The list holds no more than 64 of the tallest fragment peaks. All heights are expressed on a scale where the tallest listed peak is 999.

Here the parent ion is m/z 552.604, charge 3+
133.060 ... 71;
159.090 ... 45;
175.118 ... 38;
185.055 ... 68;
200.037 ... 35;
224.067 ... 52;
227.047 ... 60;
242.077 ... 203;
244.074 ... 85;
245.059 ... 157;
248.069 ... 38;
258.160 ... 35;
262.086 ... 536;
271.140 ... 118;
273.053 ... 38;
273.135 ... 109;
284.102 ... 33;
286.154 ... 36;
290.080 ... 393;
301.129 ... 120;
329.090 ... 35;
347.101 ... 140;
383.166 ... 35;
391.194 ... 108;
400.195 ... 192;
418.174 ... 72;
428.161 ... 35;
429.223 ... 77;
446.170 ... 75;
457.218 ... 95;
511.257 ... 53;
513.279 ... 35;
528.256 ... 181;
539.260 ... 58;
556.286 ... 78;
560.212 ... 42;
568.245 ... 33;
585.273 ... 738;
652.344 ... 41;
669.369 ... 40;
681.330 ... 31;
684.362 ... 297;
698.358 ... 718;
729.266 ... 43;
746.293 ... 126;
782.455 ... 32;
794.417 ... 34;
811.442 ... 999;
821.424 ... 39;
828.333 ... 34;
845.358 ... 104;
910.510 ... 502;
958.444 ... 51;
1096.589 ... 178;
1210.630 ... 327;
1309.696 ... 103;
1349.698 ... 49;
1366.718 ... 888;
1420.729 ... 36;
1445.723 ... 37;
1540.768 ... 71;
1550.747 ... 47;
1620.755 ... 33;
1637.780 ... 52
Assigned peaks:
mz,ion
175.118,y1 +R
391.194,y3 +SE
528.256,y4 +H
585.273,y5 +G
698.358,y6 +L
811.442,y7 +I
910.510,y8 +V
1096.589,y9 +W
1210.630,y10 +N
1309.696,y11 +V
1366.718,y12 +G
1540.768,y13 +C[Propionamide]
290.080,b2 +DC[Propionamide]
347.101,b3 +G
446.170,b4 +V
560.212,b5 +N
746.293,b6 +W
845.358,b7 +V
958.444,b8 +I
286.154,y2-H2O
568.245,y5-NH3
681.330,y6-NH3
794.417,y7-NH3
1349.698,y12-NH3
329.090,b3-H2O
428.161,b4-H2O
729.266,b6-NH3
828.333,b7-NH3
262.086,a2
418.174,a4
271.140,internal-GVN
273.135,internal-NW-CO
301.129,internal-NW
400.195,internal-VNW
457.218,internal-GVNW
513.279,internal-NWVI
159.090,W immonium
Best hit: DC[Propionamide]GVNWVILGHSER
Est. probability: 0.99
Mods: propionamide on C2
Molecular formula: C71H110N22O22S
Explained intensity: 80%
Bonds covered: 12 of 13
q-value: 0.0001
Species: Dicentrarchus labrax
Observed mass: 1654.790 Da

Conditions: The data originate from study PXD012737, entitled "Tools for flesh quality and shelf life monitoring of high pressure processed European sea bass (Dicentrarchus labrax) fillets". Species sampled: Dicentrarchus labrax. Sample conditions: run type: pooled QC. Proteolysis: trypsin. MS/MS acquired on TripleTOF 5600.